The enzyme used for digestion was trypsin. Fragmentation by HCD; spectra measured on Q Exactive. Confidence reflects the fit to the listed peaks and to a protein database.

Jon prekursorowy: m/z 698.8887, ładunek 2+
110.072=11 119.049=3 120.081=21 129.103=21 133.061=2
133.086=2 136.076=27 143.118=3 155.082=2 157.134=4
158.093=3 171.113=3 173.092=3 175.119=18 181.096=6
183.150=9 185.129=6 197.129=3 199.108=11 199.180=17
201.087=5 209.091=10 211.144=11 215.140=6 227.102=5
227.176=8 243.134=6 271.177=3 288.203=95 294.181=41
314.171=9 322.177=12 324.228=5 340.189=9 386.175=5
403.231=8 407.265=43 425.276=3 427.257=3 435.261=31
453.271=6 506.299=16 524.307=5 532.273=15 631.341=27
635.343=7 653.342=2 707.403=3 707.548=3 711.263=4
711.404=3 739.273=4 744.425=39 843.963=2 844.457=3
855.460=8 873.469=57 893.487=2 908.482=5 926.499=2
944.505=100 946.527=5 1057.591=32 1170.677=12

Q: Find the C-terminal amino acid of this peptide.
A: Arginine, symbol R.

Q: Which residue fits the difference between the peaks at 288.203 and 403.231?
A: The residue matching the gap of 115.028 is aspartate (D), residue mass 115.027.

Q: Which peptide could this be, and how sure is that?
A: EPLLAELVEDIR
Reliability: confident, 99%

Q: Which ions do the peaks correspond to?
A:
internal LA-CO	157.134
y1-NH3	158.093
internal AE-CO	173.092
y1	175.119
internal PL-CO	183.150
internal LA	185.129
a2	199.108
internal LL-CO	199.180
internal AE	201.087
b2-H2O	209.091
internal PL	211.144
internal EL-CO	215.140
b2	227.102
internal LL	227.176
internal EL	243.134
y2-NH3	271.177
y2	288.203
internal LAE	314.171
b3-H2O	322.177
internal PLL	324.228
b3	340.189
y3	403.231
a4	425.276
internal LLAE	427.257
b4-H2O	435.261
b4	453.271
b5-H2O	506.299
b5	524.307
y4	532.273
y5	631.341
b6-H2O	635.343
y6	744.425
y7-H2O	855.460
y7	873.469
y8-H2O	926.499
y8	944.505
y9	1057.591
y10	1170.677

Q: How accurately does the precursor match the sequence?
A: Compared with the calculated m/z (698.8877), the error amounts to +1.4 ppm.

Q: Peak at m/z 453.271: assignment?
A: That's b4 at m/z 453.271, in other words the first 4 residues (EPLL), charge 1+.

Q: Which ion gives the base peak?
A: The ion observed at m/z 944.505 is y8. It represents the last 8 residues (AELVEDIR), charge 1+.

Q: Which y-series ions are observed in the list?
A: y1, y2, y3, y4, y5, y6, y7, y8, y9 and y10.